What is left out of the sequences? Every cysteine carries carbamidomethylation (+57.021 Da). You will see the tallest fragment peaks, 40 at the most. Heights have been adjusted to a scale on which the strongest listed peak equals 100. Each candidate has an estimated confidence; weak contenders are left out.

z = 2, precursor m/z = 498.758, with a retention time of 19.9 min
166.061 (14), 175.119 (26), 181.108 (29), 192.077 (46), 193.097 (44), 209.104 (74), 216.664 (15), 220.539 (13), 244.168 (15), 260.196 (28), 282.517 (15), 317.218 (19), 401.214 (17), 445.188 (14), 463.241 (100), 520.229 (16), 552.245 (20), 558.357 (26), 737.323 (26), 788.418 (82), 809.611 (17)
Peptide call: AHDDIQGLK
Reliability: very strong
Chemical formula: C42H69N13O15
Share of listed intensity explained: 62%
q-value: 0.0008
Protein match: Cytochrome c (cyc, O66458)
Location: 125-133
Species: Aquifex aeolicus
Observed mass: 995.501 Da
Interpreted peaks:
* 181.108 = a2
* 209.104 = b2
* 260.196 = y2
* 317.218 = y3
* 463.241 = y8^2
* 552.245 = b5
* 558.357 = y5
* 737.323 = b7
* 788.418 = y7

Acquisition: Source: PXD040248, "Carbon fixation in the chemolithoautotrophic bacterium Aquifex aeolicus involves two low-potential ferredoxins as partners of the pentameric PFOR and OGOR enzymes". The sample comes from Aquifex aeolicus. Conditions of this sample: strain: VF5; material: cells; medium: SME mineral medium with thiosulfate under H2/CO2; time: late exponential phase; extract: total protein extract (5% SDS), S-Trap digestion. Digestion: trypsin. Peptides were fragmented with HCD and the spectra were recorded on Q Exactive.